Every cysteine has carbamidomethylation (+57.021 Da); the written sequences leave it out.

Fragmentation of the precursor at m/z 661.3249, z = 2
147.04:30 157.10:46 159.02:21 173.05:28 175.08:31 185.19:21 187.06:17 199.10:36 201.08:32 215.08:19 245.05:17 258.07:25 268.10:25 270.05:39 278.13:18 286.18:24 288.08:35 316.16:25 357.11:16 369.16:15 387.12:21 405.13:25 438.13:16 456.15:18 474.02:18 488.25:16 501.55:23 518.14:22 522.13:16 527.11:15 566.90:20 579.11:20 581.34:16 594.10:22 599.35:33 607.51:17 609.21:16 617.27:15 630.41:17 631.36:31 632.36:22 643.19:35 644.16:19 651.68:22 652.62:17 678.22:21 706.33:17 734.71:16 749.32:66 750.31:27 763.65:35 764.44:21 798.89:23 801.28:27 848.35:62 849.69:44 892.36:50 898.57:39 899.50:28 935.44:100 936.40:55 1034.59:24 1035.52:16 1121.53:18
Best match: ASEVSVACLTER, confident
Mods: only the fixed ones
Mass error: +0.7 ppm
Bond coverage: 8 of 11
Species: Homo sapiens
Neutral mass: 1320.635 Da
Ions assigned: 175.08 y1 | 405.13 y3 | 678.22 y5 | 749.32 y6 | 848.35 y7 | 935.44 y8 | 1034.59 y9 | 159.02 b2 | 288.08 b3 | 387.12 b4 | 157.10 y1-18 | 270.05 b3-18 | 369.16 b4-18 | 456.15 b5-18 | 518.14 y4 or y9^2+ | 750.31 y6 13C | 936.40 y8 13C | 1035.52 y9 13C

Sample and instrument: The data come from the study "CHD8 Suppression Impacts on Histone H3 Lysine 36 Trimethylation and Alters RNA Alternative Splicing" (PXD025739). In terms of species, the sample is from Homo sapiens. The sample: strain: iPSC-derived neural progenitor line GM8330-8; material: nuclear fraction; treatment: CHD8 immunoprecipitation (antibody NB100-60417, N-terminal); extract: co-immunoprecipitate, in-gel trypsin digest. The proteins underwent trypsin digestion. Acquisition: HCD on Orbitrap Fusion. Expect fragment mass errors of up to 0.5 m/z.